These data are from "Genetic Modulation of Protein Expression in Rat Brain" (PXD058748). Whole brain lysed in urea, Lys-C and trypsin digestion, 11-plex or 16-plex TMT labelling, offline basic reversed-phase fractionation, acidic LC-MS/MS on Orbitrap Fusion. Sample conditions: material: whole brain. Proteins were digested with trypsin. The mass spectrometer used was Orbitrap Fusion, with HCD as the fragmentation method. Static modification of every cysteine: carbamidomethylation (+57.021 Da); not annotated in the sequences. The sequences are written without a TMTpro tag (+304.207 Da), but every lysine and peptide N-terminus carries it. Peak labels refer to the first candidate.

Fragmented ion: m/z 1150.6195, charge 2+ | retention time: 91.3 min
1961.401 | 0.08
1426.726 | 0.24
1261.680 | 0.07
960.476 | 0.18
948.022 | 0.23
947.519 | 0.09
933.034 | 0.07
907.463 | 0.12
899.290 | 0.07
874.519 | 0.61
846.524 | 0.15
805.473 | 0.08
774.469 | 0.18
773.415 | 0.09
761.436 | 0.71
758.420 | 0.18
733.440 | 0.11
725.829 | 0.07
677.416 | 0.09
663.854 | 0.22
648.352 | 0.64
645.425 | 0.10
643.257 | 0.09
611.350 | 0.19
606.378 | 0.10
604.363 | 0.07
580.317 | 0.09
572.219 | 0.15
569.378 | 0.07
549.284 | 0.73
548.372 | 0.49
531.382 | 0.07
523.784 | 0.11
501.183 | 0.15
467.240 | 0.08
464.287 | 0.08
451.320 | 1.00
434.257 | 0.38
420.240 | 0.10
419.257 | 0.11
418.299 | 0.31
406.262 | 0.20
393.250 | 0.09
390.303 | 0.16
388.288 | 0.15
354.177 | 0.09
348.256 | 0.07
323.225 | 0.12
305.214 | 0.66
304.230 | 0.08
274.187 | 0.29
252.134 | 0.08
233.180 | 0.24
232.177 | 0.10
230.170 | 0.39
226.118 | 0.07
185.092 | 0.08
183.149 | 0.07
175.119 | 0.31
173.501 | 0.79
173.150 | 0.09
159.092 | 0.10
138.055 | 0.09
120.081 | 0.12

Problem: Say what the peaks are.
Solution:
120.081: F immonium
305.214: tag ion
354.177: int. PQQ
406.262: a1
434.257: b1
451.320: y1
549.284: b2
611.350: y2
648.352: b3
733.440: a4
758.420: y3
761.436: b4
846.524: a5
874.519: b5
960.476: y5
1426.726: y9

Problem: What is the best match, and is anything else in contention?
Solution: EDVLLPQQLSDFCK
Assignment confidence: probable, 90%